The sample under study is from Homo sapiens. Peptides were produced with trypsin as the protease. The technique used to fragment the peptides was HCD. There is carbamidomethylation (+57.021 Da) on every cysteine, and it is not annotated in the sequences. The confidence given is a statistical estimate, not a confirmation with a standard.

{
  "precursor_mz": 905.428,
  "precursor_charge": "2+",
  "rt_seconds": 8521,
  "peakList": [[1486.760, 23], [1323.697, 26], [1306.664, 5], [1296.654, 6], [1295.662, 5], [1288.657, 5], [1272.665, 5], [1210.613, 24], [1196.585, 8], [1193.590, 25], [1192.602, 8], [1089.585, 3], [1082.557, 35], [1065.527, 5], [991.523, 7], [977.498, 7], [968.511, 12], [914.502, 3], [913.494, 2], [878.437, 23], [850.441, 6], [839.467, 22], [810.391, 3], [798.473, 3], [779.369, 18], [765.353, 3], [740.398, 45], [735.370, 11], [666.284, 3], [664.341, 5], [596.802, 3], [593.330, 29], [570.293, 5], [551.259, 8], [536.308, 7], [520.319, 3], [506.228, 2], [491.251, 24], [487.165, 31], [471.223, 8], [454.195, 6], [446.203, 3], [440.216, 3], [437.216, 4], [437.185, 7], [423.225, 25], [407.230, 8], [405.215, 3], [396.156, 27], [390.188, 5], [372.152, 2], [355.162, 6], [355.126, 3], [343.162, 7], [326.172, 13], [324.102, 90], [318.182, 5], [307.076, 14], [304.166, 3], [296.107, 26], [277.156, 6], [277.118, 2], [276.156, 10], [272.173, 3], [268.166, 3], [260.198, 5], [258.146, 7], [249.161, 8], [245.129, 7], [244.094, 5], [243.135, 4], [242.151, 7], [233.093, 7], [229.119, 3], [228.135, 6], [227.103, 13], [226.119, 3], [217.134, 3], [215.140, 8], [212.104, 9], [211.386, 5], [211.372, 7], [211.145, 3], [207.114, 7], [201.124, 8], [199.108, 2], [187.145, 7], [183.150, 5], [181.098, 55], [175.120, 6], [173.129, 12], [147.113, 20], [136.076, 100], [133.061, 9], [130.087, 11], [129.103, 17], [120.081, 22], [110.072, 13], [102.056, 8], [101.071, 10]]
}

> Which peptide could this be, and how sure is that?
* YCYLQNEVFGLFQ(+0.98)K: very likely

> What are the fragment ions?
[(101.071, "imm Q"), (102.056, "imm E"), (120.081, "imm F"), (129.103, "y1-H2O"), (130.087, "y1-NH3"), (136.076, "imm Y"), (147.113, "y1"), (201.124, "int EV-CO"), (229.119, "int EV"), (242.151, "int LQ"), (244.094, "int NE"), (249.161, "int YL-CO"), (258.146, "y2-H2O"), (276.156, "y2"), (277.118, "int FQ(+0.98)"), (277.156, "int YL"), (296.107, "a2"), (304.166, "int VFG"), (318.182, "int FGL"), (324.102, "b2"), (343.162, "int NEV"), (372.152, "int QNE"), (405.215, "y3-H2O"), (423.225, "y3"), (437.185, "int CYL"), (471.223, "int QNEV"), (487.165, "b3"), (536.308, "y4"), (593.330, "y5"), (596.802, "y10-H2O^2"), (735.370, "y12-NH3^2"), (740.398, "y6"), (839.467, "y7"), (968.511, "y8"), (1065.527, "y9-NH3"), (1082.557, "y9"), (1192.602, "y10-H2O"), (1193.590, "y10-NH3"), (1210.613, "y10"), (1306.664, "y11-NH3"), (1323.697, "y11"), (1486.760, "y12")]

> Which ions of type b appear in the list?
b2 and b3.